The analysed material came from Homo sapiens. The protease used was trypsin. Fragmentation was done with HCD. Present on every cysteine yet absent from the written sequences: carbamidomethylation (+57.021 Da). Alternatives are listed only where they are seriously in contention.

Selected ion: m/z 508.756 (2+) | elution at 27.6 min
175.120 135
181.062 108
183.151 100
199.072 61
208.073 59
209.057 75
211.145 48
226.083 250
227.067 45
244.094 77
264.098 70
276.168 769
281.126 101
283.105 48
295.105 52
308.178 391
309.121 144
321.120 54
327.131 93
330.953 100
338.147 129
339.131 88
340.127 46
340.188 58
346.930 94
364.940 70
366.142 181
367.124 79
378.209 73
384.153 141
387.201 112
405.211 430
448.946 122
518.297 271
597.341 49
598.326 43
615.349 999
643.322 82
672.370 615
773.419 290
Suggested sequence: ENTGPLETR, probability 99%
PTMs: none; Theoretical neutral mass: 1015.4934 Da; Intensity explained: 74%; Neutral mass: 1015.497 Da
Peaks accounted for:
175.120 135 y1
181.062 108 unassigned
183.151 100 internal PL-CO
199.072 61 unassigned
208.073 59 unassigned
209.057 75 unassigned
211.145 48 internal PL
226.083 250 b2-H2O
227.067 45 b2-NH3
244.094 77 b2
264.098 70 unassigned
276.168 769 y2
281.126 101 unassigned
283.105 48 unassigned
295.105 52 unassigned
308.178 391 y5²⁺
309.121 144 unassigned
321.120 54 unassigned
327.131 93 b3-H2O
330.953 100 unassigned
338.147 129 unassigned
339.131 88 unassigned
340.127 46 unassigned
340.188 58 internal PLE
346.930 94 unassigned
364.940 70 unassigned
366.142 181 unassigned
367.124 79 unassigned
378.209 73 y7-H2O²⁺
384.153 141 b4-H2O
387.201 112 y3-H2O
405.211 430 y3
448.946 122 unassigned
518.297 271 y4
597.341 49 y5-H2O
598.326 43 y5-NH3
615.349 999 y5
643.322 82 unassigned
672.370 615 y6
773.419 290 y7